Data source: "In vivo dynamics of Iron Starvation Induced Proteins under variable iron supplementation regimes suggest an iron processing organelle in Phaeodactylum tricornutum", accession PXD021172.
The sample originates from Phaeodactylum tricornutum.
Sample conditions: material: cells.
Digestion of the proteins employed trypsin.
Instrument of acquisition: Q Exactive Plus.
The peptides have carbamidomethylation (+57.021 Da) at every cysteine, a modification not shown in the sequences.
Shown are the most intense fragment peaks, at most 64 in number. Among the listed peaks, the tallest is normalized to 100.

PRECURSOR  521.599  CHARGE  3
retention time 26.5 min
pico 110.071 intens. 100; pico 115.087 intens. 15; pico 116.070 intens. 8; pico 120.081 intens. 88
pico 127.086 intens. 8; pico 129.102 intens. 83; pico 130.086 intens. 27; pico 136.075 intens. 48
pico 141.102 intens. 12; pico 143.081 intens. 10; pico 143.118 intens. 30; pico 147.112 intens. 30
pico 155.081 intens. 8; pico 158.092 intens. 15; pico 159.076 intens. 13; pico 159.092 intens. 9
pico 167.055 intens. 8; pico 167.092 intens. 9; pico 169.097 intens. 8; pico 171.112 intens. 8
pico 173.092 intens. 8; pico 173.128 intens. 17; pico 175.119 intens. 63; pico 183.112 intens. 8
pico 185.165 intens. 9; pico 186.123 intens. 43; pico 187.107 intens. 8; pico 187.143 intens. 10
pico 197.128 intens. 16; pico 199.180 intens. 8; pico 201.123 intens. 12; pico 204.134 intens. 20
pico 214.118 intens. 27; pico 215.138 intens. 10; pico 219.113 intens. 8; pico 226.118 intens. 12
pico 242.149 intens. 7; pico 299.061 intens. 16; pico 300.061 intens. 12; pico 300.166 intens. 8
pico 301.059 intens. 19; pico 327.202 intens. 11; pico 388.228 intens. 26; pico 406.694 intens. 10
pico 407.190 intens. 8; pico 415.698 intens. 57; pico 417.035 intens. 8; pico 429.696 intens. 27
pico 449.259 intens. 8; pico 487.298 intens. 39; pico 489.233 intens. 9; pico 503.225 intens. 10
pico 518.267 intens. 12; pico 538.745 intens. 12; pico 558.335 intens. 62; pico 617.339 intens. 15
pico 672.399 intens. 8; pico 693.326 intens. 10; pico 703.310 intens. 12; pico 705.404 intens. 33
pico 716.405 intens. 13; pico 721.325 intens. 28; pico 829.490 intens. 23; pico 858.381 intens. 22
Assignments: y1 +R 175.119 | y4 +AAA 388.228 | y5 +V 487.298 | y6 +A 558.335 | y7 +F 705.404 | b6 721.325 | b7 +H 858.381 | b7++ 429.696 | b8++ +F 503.225 | b9++ +A 538.745 | y1-NH3 158.092 | y3-NH3 300.166 | b6-H2O 703.310 | a6 693.326 | internal-AA-CO 115.087 | internal-AA 143.081 | internal-AV-CO 143.118 | internal-AV 171.112 | internal-AAA 214.118 | internal-FA 219.113 | internal-AVA 242.149 | imm(H) 110.071 | imm(F) 120.081
Match: SNDRFTHFAVAAAR
Chance of being right: 90%
Mods: none
Chemical formula: C68H103N23O20
Theoretical neutral mass: 1561.7750 Da
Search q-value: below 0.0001
Source protein: Nodulation protein E (KASII, A0A1P8BJW1)
Protein positions: 135-148
Protein's organism: Phaeodactylum tricornutum
Precursor neutral mass: 1561.775 Da
Stretches of unproven order: S1-T6